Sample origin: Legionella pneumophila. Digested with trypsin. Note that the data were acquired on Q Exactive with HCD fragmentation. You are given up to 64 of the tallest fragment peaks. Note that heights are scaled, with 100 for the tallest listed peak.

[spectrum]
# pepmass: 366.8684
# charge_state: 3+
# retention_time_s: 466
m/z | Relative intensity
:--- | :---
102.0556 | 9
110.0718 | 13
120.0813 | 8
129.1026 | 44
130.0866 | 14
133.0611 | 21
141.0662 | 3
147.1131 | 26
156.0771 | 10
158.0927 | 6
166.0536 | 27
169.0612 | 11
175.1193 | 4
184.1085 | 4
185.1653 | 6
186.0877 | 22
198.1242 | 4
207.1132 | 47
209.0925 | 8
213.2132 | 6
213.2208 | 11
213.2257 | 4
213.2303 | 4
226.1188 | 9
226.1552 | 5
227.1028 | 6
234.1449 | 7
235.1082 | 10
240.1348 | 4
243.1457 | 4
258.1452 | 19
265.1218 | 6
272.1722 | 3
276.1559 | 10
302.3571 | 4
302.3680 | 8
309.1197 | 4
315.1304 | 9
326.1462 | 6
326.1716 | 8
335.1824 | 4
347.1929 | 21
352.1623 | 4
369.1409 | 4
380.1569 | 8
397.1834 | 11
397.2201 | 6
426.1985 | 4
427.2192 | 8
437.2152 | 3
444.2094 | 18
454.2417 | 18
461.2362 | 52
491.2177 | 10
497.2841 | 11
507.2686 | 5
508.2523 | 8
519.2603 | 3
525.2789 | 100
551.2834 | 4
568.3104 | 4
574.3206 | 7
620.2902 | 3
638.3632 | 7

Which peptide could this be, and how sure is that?
- KPNGGAINAEK, 99%

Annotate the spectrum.
525.2789,b6
461.2362,y4
129.1026,y1-H2O
147.1131,y1
186.0877,int(NA)
347.1929,y3
258.1452,y2-H2O
454.2417,b5
444.2094,y4-NH3
130.0866,y1-NH3
497.2841,a6
397.1834,int(PNGGA)
276.1559,y2
315.1304,int(NAE)
102.0556,Imm-E
508.2523,b6-NH3
574.3206,y5
638.3632,b7
326.1462,int(PNGG)
397.2201,b4
158.0927,int(NA-CO)
226.1552,b2
507.2686,b6-H2O
437.2152,b5-NH3

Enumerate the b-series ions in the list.
b2, b4, b5, b6 and b7.

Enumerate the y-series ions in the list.
y1, y2, y3, y4 and y5.